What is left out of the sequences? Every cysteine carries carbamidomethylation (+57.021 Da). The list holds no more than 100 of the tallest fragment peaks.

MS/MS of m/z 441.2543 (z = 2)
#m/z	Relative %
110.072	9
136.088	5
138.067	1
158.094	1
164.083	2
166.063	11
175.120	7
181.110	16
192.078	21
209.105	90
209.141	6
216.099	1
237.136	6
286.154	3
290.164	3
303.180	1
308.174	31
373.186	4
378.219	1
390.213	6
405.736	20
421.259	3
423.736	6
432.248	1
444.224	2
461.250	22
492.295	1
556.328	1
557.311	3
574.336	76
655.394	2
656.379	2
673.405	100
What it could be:
* AHVLASQR (99%)
Mods: none; Molecular formula: C37H64N14O11; Theoretical neutral mass: 880.4879 Da; Explained intensity: 89%; Bonds covered: 7 of 7; Organism: Homo sapiens; Observed mass: 880.494 Da; Order taken from the database: none
Annotated peaks: {"Imm-H": 110.072, "y1-NH3": 158.094, "y1": 175.120, "a2": 181.110, "b2": 209.105, "int(HV-CO)": 209.141, "int(SQ)": 216.099, "int(HV)": 237.136, "y2-NH3": 286.154, "y2": 303.180, "b3": 308.174, "y3-NH3": 373.186, "y3": 390.213, "y7++": 405.736, "b4": 421.259, "parent-H2O++": 432.248, "y4-NH3": 444.224, "y4": 461.250, "b5": 492.295, "y5-H2O": 556.328, "y5-NH3": 557.311, "y5": 574.336, "y6-H2O": 655.394, "y6-NH3": 656.379, "y6": 673.405}

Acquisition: Origin (species): Homo sapiens. The experiment used HCD for fragmentation.